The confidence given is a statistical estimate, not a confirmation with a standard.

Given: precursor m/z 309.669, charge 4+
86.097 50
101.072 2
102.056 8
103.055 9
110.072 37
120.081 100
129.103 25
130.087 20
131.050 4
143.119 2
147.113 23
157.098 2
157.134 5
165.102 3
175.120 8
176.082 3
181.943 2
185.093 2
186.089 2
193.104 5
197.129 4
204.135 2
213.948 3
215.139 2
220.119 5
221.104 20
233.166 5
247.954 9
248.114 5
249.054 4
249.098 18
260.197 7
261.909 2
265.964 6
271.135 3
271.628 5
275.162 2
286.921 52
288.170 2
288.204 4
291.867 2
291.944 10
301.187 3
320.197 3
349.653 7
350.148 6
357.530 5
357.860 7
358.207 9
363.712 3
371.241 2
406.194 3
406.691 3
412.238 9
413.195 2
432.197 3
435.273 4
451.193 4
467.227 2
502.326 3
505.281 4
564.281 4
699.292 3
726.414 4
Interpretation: FQHPSHELLK [confident, 99%]
Intensity explained: 55%; Observed mass: 1234.647 Da
Peaks accounted for:
86.097 50 imm(L/I)
101.072 2 imm(Q)
102.056 8 imm(E)
103.055 9 ?
110.072 37 imm(H)
120.081 100 imm(F)
129.103 25 y1-H2O
130.087 20 y1-NH3
131.050 4 ?
143.119 2 ?
147.113 23 y1
157.098 2 int PS-CO
157.134 5 ?
165.102 3 ?
175.120 8 ?
176.082 3 ?
181.943 2 ?
185.093 2 int PS
186.089 2 ?
193.104 5 ?
197.129 4 ?
204.135 2 ?
213.948 3 ?
215.139 2 ?
220.119 5 ?
221.104 20 ?
233.166 5 ?
247.954 9 ?
248.114 5 ?
249.054 4 ?
249.098 18 ?
260.197 7 y2
261.909 2 ?
265.964 6 ?
271.135 3 ?
271.628 5 ?
275.162 2 y7³⁺
286.921 52 ?
288.170 2 ?
288.204 4 ?
291.867 2 ?
291.944 10 ?
301.187 3 ?
320.197 3 y5²⁺
349.653 7 ?
350.148 6 ?
357.530 5 ?
357.860 7 ?
358.207 9 ?
363.712 3 y6²⁺
371.241 2 ?
406.194 3 ?
406.691 3 ?
412.238 9 y7²⁺
413.195 2 b3
432.197 3 b7²⁺
435.273 4 ?
451.193 4 int PSHE
467.227 2 int SHEL
502.326 3 y4
505.281 4 ?
564.281 4 int PSHEL
699.292 3 ?
726.414 4 y6

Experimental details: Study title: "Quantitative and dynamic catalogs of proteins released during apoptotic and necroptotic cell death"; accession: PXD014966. In terms of species, the sample is from Homo sapiens. The sample: time: 1 h; method: label-free. The protein sample was treated with trypsin for digestion. Acquired with HCD fragmentation.